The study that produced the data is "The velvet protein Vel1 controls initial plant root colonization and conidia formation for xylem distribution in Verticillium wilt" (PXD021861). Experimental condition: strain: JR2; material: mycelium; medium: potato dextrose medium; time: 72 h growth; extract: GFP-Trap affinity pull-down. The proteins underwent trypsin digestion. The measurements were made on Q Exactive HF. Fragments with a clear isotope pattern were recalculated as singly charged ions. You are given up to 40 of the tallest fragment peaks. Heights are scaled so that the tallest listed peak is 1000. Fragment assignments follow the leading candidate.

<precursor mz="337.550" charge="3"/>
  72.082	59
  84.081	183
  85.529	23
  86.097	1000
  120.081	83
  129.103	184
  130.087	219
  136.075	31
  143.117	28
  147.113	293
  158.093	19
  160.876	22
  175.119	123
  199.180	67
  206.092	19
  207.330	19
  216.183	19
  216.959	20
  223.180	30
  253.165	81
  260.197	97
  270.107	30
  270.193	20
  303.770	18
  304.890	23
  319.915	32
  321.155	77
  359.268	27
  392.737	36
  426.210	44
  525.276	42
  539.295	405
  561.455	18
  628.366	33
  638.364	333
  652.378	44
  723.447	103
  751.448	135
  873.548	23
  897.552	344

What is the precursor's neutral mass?
Neutral mass: 1009.628 Da; formula: (m/z − 1.00728) × 3.

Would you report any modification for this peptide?
No, nothing to report.

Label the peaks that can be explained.
V immonium (72.082), K-NH3 immonium (84.081), L/I immonium (86.097), y1-H2O (129.103), y1-NH3 (130.087), y1 (147.113), a2 (199.180), y2 (260.197), internal PGD (270.107), internal IR (270.193), y3 (359.268), y7^2 (392.737), internal RPGD (426.210), y6 (628.366), b6 (652.378), a7 (723.447), b7 (751.448), y8 (897.552)

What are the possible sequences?
IIRPGDVLK (0.99)

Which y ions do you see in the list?
y1, y2, y3, y6, y7 and y8.

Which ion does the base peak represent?
At m/z 86.097: L/I immonium, corresponding to the immonium ion of leucine or isoleucine.

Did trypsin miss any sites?
No missed sites.